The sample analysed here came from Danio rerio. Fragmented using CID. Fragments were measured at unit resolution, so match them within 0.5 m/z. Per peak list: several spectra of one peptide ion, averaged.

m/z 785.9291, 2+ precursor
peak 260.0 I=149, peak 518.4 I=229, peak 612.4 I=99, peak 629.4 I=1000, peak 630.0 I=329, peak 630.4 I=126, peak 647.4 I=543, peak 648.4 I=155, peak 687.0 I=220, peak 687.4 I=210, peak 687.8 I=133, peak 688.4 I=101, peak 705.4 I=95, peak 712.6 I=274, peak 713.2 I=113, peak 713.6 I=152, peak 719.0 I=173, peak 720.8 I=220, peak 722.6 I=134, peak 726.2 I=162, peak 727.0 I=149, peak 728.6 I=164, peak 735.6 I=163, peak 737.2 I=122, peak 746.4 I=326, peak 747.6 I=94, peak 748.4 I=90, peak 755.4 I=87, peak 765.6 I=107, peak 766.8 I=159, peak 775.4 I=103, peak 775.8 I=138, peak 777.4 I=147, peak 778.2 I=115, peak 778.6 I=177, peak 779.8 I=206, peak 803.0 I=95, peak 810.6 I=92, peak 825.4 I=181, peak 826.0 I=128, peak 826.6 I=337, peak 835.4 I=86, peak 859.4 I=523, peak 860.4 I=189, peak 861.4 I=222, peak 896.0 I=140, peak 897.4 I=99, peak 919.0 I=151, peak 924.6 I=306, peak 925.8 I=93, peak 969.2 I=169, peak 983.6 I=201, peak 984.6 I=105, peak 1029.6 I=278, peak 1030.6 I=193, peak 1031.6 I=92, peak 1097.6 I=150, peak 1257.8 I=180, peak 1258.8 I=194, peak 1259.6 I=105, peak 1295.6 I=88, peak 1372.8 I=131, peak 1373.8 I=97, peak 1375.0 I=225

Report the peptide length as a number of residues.
A total of 14 residues.

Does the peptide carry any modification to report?
Negative.

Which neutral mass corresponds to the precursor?
1569.844 Da, i.e. (m/z − 1.00728) × 2.

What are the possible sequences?
VVDPMGLLVEELTR
Confidence: very high, 99%

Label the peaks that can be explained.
{"518.4": "y4", "647.4": "y5", "746.4": "y6", "859.4": "y7", "1029.6": "y9", "1257.8": "y11", "629.4": "y11 2+", "1372.8": "y12", "687.0": "y12 2+", "712.6": "b7", "825.4": "b8", "924.6": "b9", "1295.6": "b12", "648.4": "y5 isotope", "747.6": "y6 isotope", "860.4": "y7 isotope", "1030.6": "y9 isotope", "1373.8": "y12 isotope"}